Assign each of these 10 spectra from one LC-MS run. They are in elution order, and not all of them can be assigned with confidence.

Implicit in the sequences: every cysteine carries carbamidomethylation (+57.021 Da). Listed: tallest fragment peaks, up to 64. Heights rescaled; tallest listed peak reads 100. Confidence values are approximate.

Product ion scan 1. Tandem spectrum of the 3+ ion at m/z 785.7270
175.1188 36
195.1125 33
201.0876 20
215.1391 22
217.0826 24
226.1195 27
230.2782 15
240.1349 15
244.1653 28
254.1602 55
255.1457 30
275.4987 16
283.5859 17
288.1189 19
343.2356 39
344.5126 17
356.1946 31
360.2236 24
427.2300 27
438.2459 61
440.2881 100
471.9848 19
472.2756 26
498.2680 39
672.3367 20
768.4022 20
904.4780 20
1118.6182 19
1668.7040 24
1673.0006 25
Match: AAAAAAAAAAGAVSNKLGYWFSCR
Conf.: 45%
Not ruled out: none
Peak annotations: b7 = 498.2680, y1 = 175.1188, b5 = 356.1946, b6 = 427.2300, b11 = 768.4022

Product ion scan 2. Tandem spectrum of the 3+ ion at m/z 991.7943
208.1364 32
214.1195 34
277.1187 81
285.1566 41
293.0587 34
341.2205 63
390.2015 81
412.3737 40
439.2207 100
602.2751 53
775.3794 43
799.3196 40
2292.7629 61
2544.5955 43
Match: AAAAAAAAAEGAADADAGGHDAASDLASGPPSHR with an M+2 precursor
Conf.: 60%
Not ruled out: none
Peak annotations: b4 = 285.1566, b3 = 214.1195

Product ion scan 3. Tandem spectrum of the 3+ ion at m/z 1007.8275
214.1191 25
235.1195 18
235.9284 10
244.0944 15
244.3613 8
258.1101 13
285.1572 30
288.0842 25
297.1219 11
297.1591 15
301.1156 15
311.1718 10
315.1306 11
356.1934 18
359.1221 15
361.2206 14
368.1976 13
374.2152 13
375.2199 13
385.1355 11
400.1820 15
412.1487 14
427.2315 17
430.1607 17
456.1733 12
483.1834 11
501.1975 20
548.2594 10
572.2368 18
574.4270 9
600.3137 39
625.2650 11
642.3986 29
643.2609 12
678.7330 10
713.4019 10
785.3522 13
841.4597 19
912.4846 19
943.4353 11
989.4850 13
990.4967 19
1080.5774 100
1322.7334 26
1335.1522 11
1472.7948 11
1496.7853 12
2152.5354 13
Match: DGDAAAAAAAAAAAGGDEGGGVGGKPAAGALPEAQR with an M+2 precursor
Conf.: 90%
Not ruled out: none
Peak annotations: y11 = 1080.5774, y5 = 600.3137, int(AAAA) = 285.1572, y14 = 1322.7334, int(AAA) = 214.1191, b3 = 288.0842, b6 = 501.1975, y9 = 912.4846, y8 = 841.4597, b7 = 572.2368, b5 = 430.1607, int(GDA) = 244.0944, int(AGGD) = 301.1156, int(PAAG) = 297.1591, b4 = 359.1221, b5-H2O = 412.1487, b10 = 785.3522, int(PAAGA) = 368.1976, int(DAA) = 258.1101, y3 = 374.2152, b8 = 643.2609, b6-H2O = 483.1834, int(GDAA) = 315.1306, b8-H2O = 625.2650, y6 = 713.4019

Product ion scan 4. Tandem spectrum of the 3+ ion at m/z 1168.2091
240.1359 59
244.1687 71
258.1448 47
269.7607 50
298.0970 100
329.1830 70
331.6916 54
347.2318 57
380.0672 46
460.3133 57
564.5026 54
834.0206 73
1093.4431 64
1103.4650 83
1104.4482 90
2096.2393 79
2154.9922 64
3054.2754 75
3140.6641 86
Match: KEAESCDCLQGFQVCHSLGGGTGSGM[Oxidation]GTLLISK with an M+2 precursor
Conf.: 50%
Not ruled out: none
Peak annotations: b3 = 329.1830, b9 = 1093.4431, b2-H2O = 240.1359, y3 = 347.2318, y4 = 460.3133, b2 = 258.1448

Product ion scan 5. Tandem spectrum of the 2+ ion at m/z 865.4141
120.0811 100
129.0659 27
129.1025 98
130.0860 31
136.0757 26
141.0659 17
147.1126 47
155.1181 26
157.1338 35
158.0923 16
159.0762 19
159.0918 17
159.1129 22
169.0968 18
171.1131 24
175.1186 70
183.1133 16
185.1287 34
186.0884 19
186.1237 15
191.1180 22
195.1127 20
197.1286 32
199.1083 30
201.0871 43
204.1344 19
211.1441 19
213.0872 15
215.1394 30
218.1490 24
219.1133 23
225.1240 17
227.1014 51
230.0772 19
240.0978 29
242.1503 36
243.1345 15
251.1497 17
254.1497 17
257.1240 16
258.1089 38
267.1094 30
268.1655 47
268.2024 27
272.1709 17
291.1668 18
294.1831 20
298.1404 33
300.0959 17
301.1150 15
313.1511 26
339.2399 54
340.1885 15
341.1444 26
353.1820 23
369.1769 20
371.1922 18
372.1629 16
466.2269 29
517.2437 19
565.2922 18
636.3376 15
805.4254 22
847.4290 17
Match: PPEAAVAAGGDGGGTSGSSGK
Conf.: 55%
Not ruled out: none
Peak annotations: y1-H2O = 129.1025, y1 = 147.1126, y1-NH3 = 130.0860, b5 = 466.2269, b2 = 195.1127, y2 = 204.1344, y3 = 291.1668, b6 = 565.2922, y2-H2O = 186.1237, b7 = 636.3376

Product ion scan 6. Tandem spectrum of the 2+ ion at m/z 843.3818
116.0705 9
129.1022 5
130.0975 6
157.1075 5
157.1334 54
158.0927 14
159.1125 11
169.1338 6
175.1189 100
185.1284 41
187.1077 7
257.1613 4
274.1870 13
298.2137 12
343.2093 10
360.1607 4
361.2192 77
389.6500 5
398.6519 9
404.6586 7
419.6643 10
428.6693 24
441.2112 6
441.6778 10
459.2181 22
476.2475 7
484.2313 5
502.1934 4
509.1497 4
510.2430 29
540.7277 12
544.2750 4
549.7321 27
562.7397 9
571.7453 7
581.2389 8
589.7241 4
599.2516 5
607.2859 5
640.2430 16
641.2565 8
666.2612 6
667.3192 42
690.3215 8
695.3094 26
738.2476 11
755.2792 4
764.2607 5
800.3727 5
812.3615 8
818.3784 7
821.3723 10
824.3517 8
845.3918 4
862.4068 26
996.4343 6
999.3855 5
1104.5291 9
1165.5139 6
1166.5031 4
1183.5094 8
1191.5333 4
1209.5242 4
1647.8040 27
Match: AILMDLEPGTMDSVR with a calcium ion in place of two protons (+37.947 Da) (unlocalised)
Conf.: 90%
Not ruled out: none
Peak annotations: y1 = 175.1189, y3 = 361.2192, a2 = 157.1334, a6 = 667.3192, b2 = 185.1284, b6 = 695.3094, y8 = 862.4068, y4-NH3 = 459.2181, y1-NH3 = 158.0927, y2 = 274.1870, b3 = 298.2137, int(SV-CO) = 159.1125, y3-H2O = 343.2093, y10 = 1104.5291, y6-H2O = 690.3215, b7 = 824.3517, y4 = 476.2475, int(SV) = 187.1077, y1-H2O = 157.1075, y5 = 607.2859, y2-NH3 = 257.1613, int(PGTMD) = 502.1934

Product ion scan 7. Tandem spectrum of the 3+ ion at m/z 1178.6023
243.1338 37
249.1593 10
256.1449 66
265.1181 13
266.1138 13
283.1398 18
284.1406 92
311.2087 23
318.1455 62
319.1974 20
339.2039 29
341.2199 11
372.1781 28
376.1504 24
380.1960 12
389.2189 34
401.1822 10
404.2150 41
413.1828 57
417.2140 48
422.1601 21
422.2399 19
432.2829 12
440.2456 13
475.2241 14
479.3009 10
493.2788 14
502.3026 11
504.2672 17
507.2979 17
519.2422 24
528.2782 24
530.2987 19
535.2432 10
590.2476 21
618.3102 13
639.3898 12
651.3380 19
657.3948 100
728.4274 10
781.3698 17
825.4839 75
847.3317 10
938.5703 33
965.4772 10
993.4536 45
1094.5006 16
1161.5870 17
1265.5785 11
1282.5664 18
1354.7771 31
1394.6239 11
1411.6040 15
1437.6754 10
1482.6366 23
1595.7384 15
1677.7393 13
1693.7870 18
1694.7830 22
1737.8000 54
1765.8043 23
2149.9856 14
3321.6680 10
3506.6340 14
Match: TIGTQSDYRENEAQTAPWEPGYVLPAPGALTAK with an M+2 precursor
Conf.: 90%
Not ruled out: none
Peak annotations: y7 = 657.3948, y9 = 825.4839, int(PGY) = 318.1455, int(PWE) = 413.1828, a16 = 1737.8000, int(PGYV) = 417.2140, y10 = 938.5703, y14 = 1354.7771, int(PGAL) = 339.2039, b16 = 1765.8043, y3 = 319.1974, int(PGYVL) = 530.2987, int(PAPGAL) = 507.2979, b15-NH3 = 1677.7393, y7-H2O = 639.3898, y4 = 432.2829, b12 = 1394.6239, b11 = 1265.5785, y8 = 728.4274

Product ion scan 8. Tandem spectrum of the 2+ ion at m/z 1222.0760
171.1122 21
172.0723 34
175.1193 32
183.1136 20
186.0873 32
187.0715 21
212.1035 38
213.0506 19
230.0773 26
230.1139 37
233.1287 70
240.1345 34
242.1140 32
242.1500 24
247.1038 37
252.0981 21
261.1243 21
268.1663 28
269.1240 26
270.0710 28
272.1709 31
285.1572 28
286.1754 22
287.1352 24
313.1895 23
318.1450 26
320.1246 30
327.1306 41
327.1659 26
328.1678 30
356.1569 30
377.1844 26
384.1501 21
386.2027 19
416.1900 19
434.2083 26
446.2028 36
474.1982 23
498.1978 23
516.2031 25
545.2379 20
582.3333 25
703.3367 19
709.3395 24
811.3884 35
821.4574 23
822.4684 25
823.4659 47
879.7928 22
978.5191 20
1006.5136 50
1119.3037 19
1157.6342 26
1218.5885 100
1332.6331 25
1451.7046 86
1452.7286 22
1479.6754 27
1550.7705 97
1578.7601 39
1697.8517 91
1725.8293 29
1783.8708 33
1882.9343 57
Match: SGPYGQIFRPDNFVFGQTGAGNN
Conf.: 90%
Not ruled out: none
Precursor mass error: +0.9 ppm; Cleavage: one end was not made by the enzyme
Peak annotations: b11 = 1218.5885, a14 = 1550.7705, a15 = 1697.8517, a13 = 1451.7046, b9 = 1006.5136, b14 = 1578.7601, y2 = 247.1038, b3 = 242.1140, b15 = 1725.8293, b13 = 1479.6754, y2-NH3 = 230.0773, b12 = 1332.6331, y6-NH3 = 516.2031, a9 = 978.5191, b7 = 703.3367

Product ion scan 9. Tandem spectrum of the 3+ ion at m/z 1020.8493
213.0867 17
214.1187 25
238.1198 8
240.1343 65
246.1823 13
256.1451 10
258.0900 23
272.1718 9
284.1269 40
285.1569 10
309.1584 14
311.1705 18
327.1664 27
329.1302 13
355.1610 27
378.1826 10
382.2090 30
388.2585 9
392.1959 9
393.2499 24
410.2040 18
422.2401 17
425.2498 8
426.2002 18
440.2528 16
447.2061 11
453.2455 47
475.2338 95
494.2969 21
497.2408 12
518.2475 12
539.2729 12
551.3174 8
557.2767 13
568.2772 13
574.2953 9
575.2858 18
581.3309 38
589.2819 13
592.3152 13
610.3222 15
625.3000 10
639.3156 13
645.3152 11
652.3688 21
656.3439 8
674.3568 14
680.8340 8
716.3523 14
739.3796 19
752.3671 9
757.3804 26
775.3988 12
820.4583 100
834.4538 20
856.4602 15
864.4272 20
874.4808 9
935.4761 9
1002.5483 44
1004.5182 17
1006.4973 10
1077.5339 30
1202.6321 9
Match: AAAPAAPADGAAAAPDAAAAAAAAAEPAPWYAAVK with an M+1 precursor
Conf.: 90%
Not ruled out: none
Peak annotations: int(AAP) = 240.1343, b6 = 453.2455, y9 = 1002.5483, int(PAD) = 284.1269, b14 = 1077.5339, b5 = 382.2090, int(APAD) = 355.1610, b3 = 214.1187, b11 = 864.4272, y7 = 834.4538, b4 = 311.1705, int(PDAAA) = 426.2002, int(PWYAA) = 589.2819, y2 = 246.1823, int(PWY) = 447.2061, int(AAAA) = 285.1569, b13 = 1006.4973, y4 = 388.2585, b12 = 935.4761, y11 = 1202.6321, y5 = 551.3174, a6 = 425.2498

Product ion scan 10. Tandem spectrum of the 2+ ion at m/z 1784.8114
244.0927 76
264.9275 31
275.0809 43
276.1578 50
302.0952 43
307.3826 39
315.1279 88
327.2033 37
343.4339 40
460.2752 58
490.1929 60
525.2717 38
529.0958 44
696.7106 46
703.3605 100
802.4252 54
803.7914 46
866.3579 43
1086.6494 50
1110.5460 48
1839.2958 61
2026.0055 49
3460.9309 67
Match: YGQDACNVGDEGGFAPNIGSNDEGLNLVNEAIEK with an M+2 precursor
Conf.: 45%
Not ruled out: YGQDACN[Deamidated]VGDEGGFAPNIGSNDEGLNLVNEAIEK with an M+1 precursor [10%]
Peak annotations for the first candidate: y6 = 703.3605, int(QDA) = 315.1279, int(EGG) = 244.0927, y4 = 460.2752, y7 = 802.4252, y2 = 276.1578, y19 = 2026.0055, int(GDE) = 302.0952, int(NLV) = 327.2033

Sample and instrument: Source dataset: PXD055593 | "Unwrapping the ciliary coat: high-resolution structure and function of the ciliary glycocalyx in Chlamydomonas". Origin (species): Chlamydomonas reinhardtii. The study characterises the ciliary glycocalyx of Chlamydomonas reinhardtii, whose main component is the mucin-like glycoprotein FMG1B, using cryo-EM, cryo-ET and proteomics, and compares wild type with fmg1b and fmg1a-fmg1b mutants. The runs deposited here are in-source CID LC-MS/MS analyses of isolated cilia from the wild-type strain, used to identify N-glycosites of FMG1B. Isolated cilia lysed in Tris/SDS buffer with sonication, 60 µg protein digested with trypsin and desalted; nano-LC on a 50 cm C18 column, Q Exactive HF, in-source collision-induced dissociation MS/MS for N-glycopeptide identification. Digestion was done with trypsin. Instrument and fragmentation method: Q Exactive HF, HCD.